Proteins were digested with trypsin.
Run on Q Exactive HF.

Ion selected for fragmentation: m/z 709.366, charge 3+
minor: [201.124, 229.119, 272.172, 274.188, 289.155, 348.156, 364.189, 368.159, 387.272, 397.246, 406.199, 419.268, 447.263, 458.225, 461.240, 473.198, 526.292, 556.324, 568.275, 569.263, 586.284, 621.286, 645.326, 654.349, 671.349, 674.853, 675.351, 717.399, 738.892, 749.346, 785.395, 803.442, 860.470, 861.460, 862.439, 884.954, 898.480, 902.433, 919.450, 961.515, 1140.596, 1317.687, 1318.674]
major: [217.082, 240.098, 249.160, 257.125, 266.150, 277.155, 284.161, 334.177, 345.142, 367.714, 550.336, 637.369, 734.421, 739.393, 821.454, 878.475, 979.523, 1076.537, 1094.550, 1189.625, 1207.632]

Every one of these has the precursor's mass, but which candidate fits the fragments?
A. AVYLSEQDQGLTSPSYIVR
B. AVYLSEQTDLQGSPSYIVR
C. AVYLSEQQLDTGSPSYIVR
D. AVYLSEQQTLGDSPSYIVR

Chosen: C (AVYLSEQQLDTGSPSYIVR). b and y ions matched in the spectrum: 9 for A, 10 for B, 14 for C and 11 for D.

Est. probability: 0.99
Peak assignments: {"int LS": 201.12, "int SE": 217.08, "int LD": 229.12, "int YL-CO": 249.16, "int QQ": 257.13, "y2": 274.19, "int YL": 277.16, "b3": 334.18, "int SEQ": 345.14, "int PSY": 348.16, "int YLS": 364.19, "y6(2+)": 367.71, "y3": 387.27, "a4": 419.27, "b4": 447.26, "int LSEQ": 458.23, "int PSYI": 461.24, "int SEQQ": 473.20, "y4": 550.34, "y5": 637.37, "b6-H2O": 645.33, "y6-NH3": 717.40, "y6": 734.42, "y7-H2O": 803.44, "y7": 821.45, "y8-H2O": 860.47, "y8": 878.48, "b8-NH3": 902.43, "b8": 919.45, "y9-H2O": 961.52, "y9": 979.52, "y10-H2O": 1076.54, "y10": 1094.55, "y11-H2O": 1189.63, "y11": 1207.63, "y12-H2O": 1317.69, "y12-NH3": 1318.67}